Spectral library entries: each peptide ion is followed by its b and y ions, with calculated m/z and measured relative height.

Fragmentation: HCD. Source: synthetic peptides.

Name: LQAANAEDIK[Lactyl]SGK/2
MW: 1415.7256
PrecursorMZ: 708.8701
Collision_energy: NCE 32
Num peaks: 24
147.113 6 y1
204.134 11 y2
242.150 100 b2
291.166 26 y3
313.187 43 b3
384.224 6 b4
460.240 1 y8^2
491.282 25 y4
498.267 3 b5
552.780 1 y10^2
569.304 3 b6
604.366 10 y5
607.307 1 b11^2
635.817 1 b12^2
698.347 1 b7
719.393 11 y6
813.374 1 b8
848.436 14 y7
919.473 12 y8
926.458 1 b9
1033.516 9 y9
1104.553 6 y10
1126.574 1 b10
1175.590 14 y11

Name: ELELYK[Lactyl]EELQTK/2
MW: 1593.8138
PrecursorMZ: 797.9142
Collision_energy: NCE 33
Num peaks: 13
147.113 53 y1
243.134 100 b2
248.160 28 y2
372.177 36 b3
489.303 20 y4
618.346 24 y5
747.388 50 y6
947.504 71 y7
977.483 29 b7
1110.568 61 y8
1219.609 78 b9
1223.652 37 y9
1352.694 31 y10

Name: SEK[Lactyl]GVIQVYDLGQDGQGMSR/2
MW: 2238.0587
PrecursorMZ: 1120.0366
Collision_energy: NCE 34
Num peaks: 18
175.119 38 y1
217.082 12 b2
262.151 16 y2
393.191 6 y3
417.198 53 b3
450.213 25 y4
474.219 60 b4
573.288 45 b5
635.293 100 y6
750.320 18 y7
878.378 9 y8
935.400 60 y9
1048.484 79 y10
1163.511 38 y11
1326.574 75 y12
1425.643 39 y13
1553.701 27 y14
1666.785 24 y15

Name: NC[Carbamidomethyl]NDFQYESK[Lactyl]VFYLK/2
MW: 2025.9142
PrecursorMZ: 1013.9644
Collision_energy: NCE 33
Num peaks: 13
147.113 42 y1
260.197 45 y2
423.260 56 y3
570.329 100 y4
669.397 39 y5
869.513 18 y6
956.545 54 y7
1085.588 57 y8
1248.651 94 y9
1376.710 34 y10
1523.778 24 y11
1638.805 12 y12
1752.848 12 y13